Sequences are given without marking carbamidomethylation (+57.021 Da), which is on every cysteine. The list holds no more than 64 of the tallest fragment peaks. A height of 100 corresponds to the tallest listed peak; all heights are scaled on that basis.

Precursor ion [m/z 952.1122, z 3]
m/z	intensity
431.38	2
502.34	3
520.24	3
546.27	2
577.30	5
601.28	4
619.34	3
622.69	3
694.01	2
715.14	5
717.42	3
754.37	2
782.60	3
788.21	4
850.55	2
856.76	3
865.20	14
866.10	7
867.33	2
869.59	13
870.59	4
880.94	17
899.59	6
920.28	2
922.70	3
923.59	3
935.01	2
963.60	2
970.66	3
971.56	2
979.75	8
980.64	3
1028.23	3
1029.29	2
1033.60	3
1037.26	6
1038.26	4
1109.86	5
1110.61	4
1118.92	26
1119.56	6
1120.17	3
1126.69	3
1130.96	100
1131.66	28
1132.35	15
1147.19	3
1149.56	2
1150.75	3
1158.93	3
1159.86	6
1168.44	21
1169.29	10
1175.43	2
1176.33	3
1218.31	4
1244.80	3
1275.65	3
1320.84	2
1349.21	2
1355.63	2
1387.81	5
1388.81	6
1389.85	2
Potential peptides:
* GTFDVVYDNN(+0.98)GKDLASCQPLIDHFK - medium
Interpreted peaks:
431.38	2	y3
502.34	3	unknown
520.24	3	b5
546.27	2	y4
577.30	5	unknown
601.28	4	b6-H2O
619.34	3	b6
622.69	3	unknown
694.01	2	unknown
715.14	5	unknown
717.42	3	unknown
754.37	2	unknown
782.60	3	unknown
788.21	4	unknown
850.55	2	unknown
856.76	3	unknown
865.20	14	y15^2
866.10	7	unknown
867.33	2	unknown
869.59	13	y7
870.59	4	y7 13C
880.94	17	unknown
899.59	6	unknown
920.28	2	unknown
922.70	3	y16^2
923.59	3	unknown
935.01	2	unknown
963.60	2	unknown
970.66	3	unknown
971.56	2	unknown
979.75	8	unknown
980.64	3	unknown
1028.23	3	unknown
1029.29	2	unknown
1033.60	3	unknown
1037.26	6	unknown
1038.26	4	unknown
1109.86	5	unknown
1110.61	4	unknown
1118.92	26	y19^2
1119.56	6	unknown
1120.17	3	unknown
1126.69	3	unknown
1130.96	100	unknown
1131.66	28	unknown
1132.35	15	unknown
1147.19	3	unknown
1149.56	2	unknown
1150.75	3	unknown
1158.93	3	unknown
1159.86	6	unknown
1168.44	21	y20^2
1169.29	10	unknown
1175.43	2	unknown
1176.33	3	unknown
1218.31	4	unknown
1244.80	3	unknown
1275.65	3	unknown
1320.84	2	unknown
1349.21	2	unknown
1355.63	2	unknown
1387.81	5	unknown
1388.81	6	unknown
1389.85	2	unknown

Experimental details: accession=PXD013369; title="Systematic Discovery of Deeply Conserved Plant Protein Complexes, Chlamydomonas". Species of origin: Chlamydomonas reinhardtii. Sample conditions: run type: fraction series; strain: UTEX 2337 (cell wall-less); material: whole cells; extract: nuclear extract (CelLytic PN kit); method: size exclusion fractionation (BioSep-SEC-s4000), Orbitrap Fusion; fraction: 34. Digestion: trypsin. Expect fragment mass errors of up to 0.5 m/z.